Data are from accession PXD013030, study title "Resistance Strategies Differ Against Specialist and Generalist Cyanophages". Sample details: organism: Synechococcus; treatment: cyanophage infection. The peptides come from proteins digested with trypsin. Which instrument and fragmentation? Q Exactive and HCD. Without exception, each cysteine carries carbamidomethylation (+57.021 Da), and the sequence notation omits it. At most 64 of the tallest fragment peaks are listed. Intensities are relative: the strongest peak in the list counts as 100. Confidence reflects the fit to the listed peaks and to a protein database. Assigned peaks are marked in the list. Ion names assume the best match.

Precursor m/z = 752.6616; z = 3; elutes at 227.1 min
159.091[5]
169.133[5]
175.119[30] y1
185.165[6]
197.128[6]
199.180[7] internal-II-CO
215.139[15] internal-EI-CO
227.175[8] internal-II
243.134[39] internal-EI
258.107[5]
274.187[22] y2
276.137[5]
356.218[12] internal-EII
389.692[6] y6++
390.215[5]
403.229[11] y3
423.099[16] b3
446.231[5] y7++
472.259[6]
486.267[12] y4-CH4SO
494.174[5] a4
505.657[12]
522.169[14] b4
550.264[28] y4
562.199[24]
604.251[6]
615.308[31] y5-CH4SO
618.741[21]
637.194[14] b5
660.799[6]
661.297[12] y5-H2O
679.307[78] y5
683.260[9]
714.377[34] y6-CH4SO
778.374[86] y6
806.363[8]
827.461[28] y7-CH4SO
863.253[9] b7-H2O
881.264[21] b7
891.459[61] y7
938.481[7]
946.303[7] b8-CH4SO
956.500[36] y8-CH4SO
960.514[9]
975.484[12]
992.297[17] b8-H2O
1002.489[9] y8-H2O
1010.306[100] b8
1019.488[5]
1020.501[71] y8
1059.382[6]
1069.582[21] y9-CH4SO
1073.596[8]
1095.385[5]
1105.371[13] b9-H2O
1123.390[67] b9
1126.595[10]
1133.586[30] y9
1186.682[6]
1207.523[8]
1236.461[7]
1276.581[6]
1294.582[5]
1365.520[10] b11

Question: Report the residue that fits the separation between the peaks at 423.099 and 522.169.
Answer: The separation is 99.070, consistent with valine (V) at residue mass 99.068.

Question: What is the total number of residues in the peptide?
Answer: Peptide length = 18 residues.

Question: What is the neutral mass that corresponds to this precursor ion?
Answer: From (m/z − 1.00728) × 3 we get 2254.963 Da.

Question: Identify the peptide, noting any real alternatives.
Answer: CDM[Oxidation]VDDEEIIELVEM[Oxidation]EVR
ID confidence: near certain, 99%
Competing matches: n/a

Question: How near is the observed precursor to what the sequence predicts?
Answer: From the calculated m/z, 752.6621, an error of -0.6 ppm follows.